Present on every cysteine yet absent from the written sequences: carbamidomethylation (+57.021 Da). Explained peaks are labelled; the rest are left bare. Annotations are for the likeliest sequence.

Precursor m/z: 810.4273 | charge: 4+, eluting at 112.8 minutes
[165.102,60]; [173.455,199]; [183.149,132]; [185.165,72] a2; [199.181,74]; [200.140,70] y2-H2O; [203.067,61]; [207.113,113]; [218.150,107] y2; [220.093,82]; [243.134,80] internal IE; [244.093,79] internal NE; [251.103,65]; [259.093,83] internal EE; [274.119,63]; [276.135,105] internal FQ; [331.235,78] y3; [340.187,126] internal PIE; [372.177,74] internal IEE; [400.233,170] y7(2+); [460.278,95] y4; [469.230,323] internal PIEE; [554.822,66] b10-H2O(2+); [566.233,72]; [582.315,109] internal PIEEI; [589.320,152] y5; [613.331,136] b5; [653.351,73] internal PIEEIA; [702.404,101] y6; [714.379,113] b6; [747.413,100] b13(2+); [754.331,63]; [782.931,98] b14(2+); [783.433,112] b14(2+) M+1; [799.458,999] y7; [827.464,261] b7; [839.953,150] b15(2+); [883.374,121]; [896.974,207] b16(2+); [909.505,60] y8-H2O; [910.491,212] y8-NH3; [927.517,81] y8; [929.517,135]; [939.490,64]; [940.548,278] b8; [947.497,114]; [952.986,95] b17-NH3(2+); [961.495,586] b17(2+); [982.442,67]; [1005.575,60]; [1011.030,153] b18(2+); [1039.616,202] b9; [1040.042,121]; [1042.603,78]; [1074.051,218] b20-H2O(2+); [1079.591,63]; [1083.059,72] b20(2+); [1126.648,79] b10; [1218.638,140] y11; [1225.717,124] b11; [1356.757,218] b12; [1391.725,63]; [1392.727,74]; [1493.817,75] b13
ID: VLREDTILVSVMHANNEVGSFQPIEEIAK (near certain)
Molecular formula: C142H232N38O46S | Calculated monoisotopic mass: 3237.6704 Da | Mass error: +3.0 ppm | Share of listed intensity explained: 78% | Bonds covered: 22 of 28 | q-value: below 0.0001 | Protein match: Cysteine desulfurase (nifS, D5RE20) | Protein's organism: Fusobacterium nucleatum | Observed mass: 3237.680 Da | Order taken from the database: V1-D5, G19-S20, A28-K29

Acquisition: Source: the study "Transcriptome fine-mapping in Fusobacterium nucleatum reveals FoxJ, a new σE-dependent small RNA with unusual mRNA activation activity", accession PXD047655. The sample was sourced from Fusobacterium nucleatum subsp. nucleatum ATCC 23726. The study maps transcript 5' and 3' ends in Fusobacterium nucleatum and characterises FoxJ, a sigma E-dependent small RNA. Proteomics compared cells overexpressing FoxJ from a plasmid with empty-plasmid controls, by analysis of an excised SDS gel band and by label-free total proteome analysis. Experimental condition: strain: ATCC 23726; material: cells; genome: NZ_CP028109.1. The peptides result from digestion with trypsin. Fragmentation was carried out by HCD, with Orbitrap Fusion as the instrument.